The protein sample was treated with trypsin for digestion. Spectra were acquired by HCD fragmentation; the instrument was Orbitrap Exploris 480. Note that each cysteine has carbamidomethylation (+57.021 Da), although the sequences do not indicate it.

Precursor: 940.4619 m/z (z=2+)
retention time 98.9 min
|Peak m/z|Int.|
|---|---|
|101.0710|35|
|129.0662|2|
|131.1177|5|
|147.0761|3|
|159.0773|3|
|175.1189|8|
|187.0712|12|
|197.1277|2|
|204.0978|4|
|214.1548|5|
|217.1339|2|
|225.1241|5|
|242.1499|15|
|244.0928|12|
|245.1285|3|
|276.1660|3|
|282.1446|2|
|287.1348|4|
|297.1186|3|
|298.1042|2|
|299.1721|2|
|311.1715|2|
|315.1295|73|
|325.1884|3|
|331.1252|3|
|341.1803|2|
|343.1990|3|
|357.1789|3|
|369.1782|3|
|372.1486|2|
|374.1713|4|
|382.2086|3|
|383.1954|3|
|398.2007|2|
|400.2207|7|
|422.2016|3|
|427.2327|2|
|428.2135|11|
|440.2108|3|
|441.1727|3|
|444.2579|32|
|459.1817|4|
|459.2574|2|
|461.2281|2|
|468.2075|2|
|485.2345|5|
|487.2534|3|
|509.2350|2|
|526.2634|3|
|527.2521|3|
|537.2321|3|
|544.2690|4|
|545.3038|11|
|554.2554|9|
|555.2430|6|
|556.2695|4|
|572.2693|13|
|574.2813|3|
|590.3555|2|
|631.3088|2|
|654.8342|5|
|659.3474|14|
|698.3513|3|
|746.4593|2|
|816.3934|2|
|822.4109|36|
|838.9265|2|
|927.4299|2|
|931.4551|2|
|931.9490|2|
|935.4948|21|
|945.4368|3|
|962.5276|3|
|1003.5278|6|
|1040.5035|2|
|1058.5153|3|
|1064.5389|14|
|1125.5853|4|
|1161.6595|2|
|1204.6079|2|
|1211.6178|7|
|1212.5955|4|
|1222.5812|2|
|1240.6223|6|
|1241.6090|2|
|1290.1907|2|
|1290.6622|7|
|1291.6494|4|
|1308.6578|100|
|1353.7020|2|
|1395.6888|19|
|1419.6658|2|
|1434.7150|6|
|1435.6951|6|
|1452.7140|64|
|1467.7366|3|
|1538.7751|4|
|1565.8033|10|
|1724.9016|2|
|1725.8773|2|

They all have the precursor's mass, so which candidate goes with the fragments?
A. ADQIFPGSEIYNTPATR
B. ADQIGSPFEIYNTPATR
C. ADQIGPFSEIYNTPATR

Candidate B, ADQIGSPFEIYNTPATR.

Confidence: 0.99
Peaks accounted for: 1308.6578 y11, 315.1295 b3, 1452.7140 y13, 822.4109 y7, 101.0710 imm(Q), 444.2579 y4, 935.4948 y8, 1395.6888 y12, 1064.5389 y9, 659.3474 y6, 572.2693 b6, 187.0712 b2, 244.0928 int(DQ), 545.3038 y5, 428.2135 b4, 1565.8033 y14, 554.2554 b6-18, 175.1189 y1, 400.2207 a4, 1211.6178 y10, 1290.6622 y11-18, 1435.6951 y13-17, 555.2430 b6-17, 1434.7150 y13-18, 654.8342 y11^2, 485.2345 b5, 544.2690 a6, 287.1348 a3, 374.1713 int(PFE), 487.2534 int(PFEI), 1058.5153 b10, 357.1789 int(DQI), 245.1285 int(PF), 276.1660 y2, 945.4368 b9, 159.0773 a2, 297.1186 b3-18, 698.3513 y12^2, 217.1339 int(PF-28), 838.9265 y15-17^2, 931.9490 precursor-17^2, 1040.5035 b10-18, 931.4551 precursor-18^2, 298.1042 b3-17, 468.2075 b5-17, 927.4299 b9-18, 299.1721 int(QIG), 816.3934 b8, 427.2327 y4-17
Probable second peptide in the scan: IQTASGGTVPLASVANIDYSEGVSSIKR/3 at m/z 940.83, with 242.1499 b2, 343.1990 b3, 962.5276 y9, 1125.5853 y10, 1240.6223 y11, 1353.7020 y12, 1467.7366 y13, 1538.7751 y14